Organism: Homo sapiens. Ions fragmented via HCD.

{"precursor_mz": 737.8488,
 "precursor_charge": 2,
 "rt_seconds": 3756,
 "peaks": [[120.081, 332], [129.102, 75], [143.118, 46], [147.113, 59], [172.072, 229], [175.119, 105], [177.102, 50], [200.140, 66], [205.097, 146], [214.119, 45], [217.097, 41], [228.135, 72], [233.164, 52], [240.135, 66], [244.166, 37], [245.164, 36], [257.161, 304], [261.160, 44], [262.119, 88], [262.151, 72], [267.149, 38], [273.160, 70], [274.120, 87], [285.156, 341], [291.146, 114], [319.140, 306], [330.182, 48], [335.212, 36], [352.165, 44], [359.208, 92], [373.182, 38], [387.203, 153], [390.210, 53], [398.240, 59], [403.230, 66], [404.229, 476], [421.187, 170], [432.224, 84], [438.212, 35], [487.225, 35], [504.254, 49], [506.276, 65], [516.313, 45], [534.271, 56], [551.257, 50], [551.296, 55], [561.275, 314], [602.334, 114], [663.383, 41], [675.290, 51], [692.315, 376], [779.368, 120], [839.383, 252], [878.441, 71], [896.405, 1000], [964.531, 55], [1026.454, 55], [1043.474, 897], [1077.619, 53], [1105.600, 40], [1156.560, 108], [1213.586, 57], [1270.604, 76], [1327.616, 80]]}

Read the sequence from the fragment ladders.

The precursor, m/z 737.8488 with charge state 2+, has neutral mass 1473.683 Da.

y series, read from the C-terminus, beginning at water plus a proton (19.018):
y1 175.119: +156.101 = R
y2 262.151: +87.032 = S
y3 390.210: +128.059 = Q
y4 504.254: +114.044 = N
y5 561.275: +57.021 = G
y6 692.315: +131.040 = M
y7 839.383: +147.068 = F
y8 896.405: +57.022 = G
y9 1043.474: +147.069 = F
y10 1156.560: +113.086 = L/I
y11 1213.586: +57.026 = G
y12 1270.604: +57.018 = G
y13 1327.616: +57.012 = G
Step from the last y ion to MH+: 147.07 = F

b ions: N-terminus first, starting mass one proton (1.007):
b2 205.097: +204.090 = possibly F + G
b3 262.119: +57.022 = G
b4 319.140: +57.021 = G
b5 432.224: +113.084 = L/I

For the matched peptide, FGGGLFGFMGNQSR, the calculated mass is 1473.682 Da. The mass differences alone cannot distinguish L from I.

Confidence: 99%
Interpreted peaks: 120.08 -> immonium F, 172.07 -> internal GN, 175.12 -> y1+, 177.10 -> a2+, 205.10 -> b2+, 228.14 -> internal GGL, 233.16 -> internal LF-CO, 261.16 -> internal LF, 262.12 -> b3+, 262.15 -> y2+, 285.16 -> internal GGGL, 291.15 -> a4+, 319.14 -> b4+, 352.17 -> internal FGF, 373.18 -> y3-NH3+, 390.21 -> y3+, 404.23 -> a5+, 432.22 -> b5+, 487.23 -> y4-NH3+, 504.25 -> y4+, 561.28 -> y5+, 675.29 -> y6-NH3+, 692.32 -> y6+, 839.38 -> y7+, 896.41 -> y8+, 1026.45 -> y9-NH3+, 1043.47 -> y9+, 1156.56 -> y10+, 1213.59 -> y11+, 1270.60 -> y12+, 1327.62 -> y13+